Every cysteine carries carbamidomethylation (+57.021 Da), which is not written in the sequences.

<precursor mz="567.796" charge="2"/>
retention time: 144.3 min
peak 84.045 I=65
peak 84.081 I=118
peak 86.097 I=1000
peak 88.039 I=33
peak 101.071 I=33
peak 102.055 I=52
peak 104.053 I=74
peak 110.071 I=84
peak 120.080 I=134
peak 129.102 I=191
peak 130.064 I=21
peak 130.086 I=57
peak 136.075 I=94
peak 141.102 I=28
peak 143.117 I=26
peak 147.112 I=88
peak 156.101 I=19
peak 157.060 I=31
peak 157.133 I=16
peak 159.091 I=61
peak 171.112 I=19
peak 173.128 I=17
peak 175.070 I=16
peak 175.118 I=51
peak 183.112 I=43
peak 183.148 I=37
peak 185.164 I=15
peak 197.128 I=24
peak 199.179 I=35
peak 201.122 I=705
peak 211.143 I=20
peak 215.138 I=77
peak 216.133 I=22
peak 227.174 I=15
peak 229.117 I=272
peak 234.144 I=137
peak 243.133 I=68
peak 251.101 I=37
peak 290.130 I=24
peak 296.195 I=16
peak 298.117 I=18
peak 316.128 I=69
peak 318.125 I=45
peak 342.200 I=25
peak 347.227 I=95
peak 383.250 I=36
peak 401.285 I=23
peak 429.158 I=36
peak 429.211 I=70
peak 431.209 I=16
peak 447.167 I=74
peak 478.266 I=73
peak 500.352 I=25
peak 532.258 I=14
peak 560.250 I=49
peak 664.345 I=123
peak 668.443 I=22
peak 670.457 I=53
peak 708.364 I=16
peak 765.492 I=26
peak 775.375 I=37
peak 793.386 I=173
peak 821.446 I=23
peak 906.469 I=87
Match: DLIEWMISK, 99%
Mods: none
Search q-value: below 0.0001
Precursor neutral mass: 1133.577 Da
Residues whose order the peaks leave open: D1-L2
Marked peaks: 84.045 is immonium E-H2O | 84.081 is immonium K-NH3 | 86.097 is immonium L/I | 88.039 is a1 | 102.055 is immonium E | 104.053 is immonium M | 129.102 is y1-H2O | 130.086 is y1-NH3 | 147.112 is y1 | 159.091 is immonium W | 199.179 is int LI-CO | 201.122 is a2 | 215.138 is int IE-CO | 216.133 is y2-H2O | 227.174 is int LI | 229.117 is b2 | 234.144 is y2 | 243.133 is int IE | 290.130 is int WM-CO | 298.117 is int EW-H2O | 316.128 is int EW | 318.125 is int WM | 342.200 is b3 | 347.227 is y3 | 429.158 is int EWM-H2O | 429.211 is int IEW | 431.209 is int WMI | 447.167 is int EWM | 478.266 is y4 | 560.250 is int IEWM | 664.345 is y5 | 775.375 is y6-H2O | 793.386 is y6 | 906.469 is y7

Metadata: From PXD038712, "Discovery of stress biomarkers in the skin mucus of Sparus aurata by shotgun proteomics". Source species: Sparus aurata. The sample: material: skin mucus; treatment: hypoxia. Cleavage enzyme: trypsin. The data come from Q Exactive.